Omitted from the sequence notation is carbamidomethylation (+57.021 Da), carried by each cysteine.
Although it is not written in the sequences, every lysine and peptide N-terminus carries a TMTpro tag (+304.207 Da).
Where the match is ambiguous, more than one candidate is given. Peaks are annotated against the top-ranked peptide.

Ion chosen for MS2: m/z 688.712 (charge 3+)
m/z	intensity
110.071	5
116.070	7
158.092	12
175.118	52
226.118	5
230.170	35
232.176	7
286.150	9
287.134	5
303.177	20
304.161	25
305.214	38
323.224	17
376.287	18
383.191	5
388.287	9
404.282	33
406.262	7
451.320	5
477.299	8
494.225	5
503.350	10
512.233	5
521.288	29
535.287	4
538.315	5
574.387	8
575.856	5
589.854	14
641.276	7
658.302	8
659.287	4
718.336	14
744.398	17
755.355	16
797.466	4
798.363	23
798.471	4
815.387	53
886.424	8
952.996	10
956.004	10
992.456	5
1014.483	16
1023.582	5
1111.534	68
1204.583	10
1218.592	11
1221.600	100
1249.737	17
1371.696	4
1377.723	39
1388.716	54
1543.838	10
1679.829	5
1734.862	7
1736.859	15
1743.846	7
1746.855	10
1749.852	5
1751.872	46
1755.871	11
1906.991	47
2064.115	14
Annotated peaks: 175.118 (y1); 304.161 (y2); 718.336 (y6); 815.387 (y7); 886.424 (y8); 1014.483 (y10); 1111.534 (y11); 1543.838 (y12); 406.262 (b1); 521.288 (b2); 477.299 (b3²⁺); 589.854 (b6²⁺); 1249.737 (b7); 158.092 (y1-NH3); 286.150 (y2-H2O); 287.134 (y2-NH3); 798.363 (y7-NH3); 2064.115 (prec); 226.118 (internal PGA); 383.191 (internal PPST); 512.233 (internal PPSTE); 641.276 (internal PPSTEE); 305.214 (intact tag)
Best candidate: TDKPGAAPPSTEER, probability 0.99
Elemental formula: C76[13C]14H148N20[15N]4O30
Theoretical neutral mass: 2063.1144 Da
Matched intensity: 41%
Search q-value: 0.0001
Protein: Mediator of RNA polymerase II transcription subunit 12 (Med12, A2AGH6)
Position in protein: 1771-1784
Neutral mass: 2063.114 Da

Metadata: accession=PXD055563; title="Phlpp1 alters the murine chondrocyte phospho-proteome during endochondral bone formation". Sample species: Mus musculus. Recorded for this sample: material: chondrocytes; extract: total protein (unenriched); fraction: 12. The digest was prepared with trypsin. Tandem mass spectra were obtained on Orbitrap Fusion Lumos.